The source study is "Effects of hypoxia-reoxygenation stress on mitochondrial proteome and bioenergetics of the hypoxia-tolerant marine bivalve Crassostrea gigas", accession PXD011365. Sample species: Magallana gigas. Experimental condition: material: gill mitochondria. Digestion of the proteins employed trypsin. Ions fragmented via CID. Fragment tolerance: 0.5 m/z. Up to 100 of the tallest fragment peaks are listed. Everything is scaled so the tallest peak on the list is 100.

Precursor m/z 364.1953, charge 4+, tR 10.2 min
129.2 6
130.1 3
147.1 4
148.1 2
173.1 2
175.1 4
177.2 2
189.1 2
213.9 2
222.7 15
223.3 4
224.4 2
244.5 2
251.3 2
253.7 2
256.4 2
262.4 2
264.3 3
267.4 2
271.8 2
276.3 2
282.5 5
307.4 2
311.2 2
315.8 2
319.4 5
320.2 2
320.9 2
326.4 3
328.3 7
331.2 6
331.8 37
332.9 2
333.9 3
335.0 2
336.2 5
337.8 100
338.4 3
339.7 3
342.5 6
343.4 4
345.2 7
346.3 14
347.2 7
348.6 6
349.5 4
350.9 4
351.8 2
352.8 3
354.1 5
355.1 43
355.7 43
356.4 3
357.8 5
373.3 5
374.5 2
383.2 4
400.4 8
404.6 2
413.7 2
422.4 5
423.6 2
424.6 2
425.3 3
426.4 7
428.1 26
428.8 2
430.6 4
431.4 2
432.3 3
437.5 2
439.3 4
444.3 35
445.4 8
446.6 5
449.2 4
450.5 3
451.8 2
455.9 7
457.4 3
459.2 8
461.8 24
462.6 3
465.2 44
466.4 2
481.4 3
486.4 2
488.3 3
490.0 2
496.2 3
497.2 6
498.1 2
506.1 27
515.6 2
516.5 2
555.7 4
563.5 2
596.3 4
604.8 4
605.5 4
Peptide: ATRDPNVHSMVVK
Est. probability: 0.99
Mods: none | Formula: C61H104N20O19S | Bonds covered: 6 of 12 | Measured neutral mass: 1452.752 Da
Explained peaks: y1 at 147.1 | b4^2 at 222.7 | y9^3 at 337.8 | y3 at 345.2 | y7^2 at 400.4 | y11^3 at 428.1 | b4 at 444.3 | b4+i at 445.4 | y4-NH3 at 459.2 | y12^3 at 461.8 | y9^2 at 506.1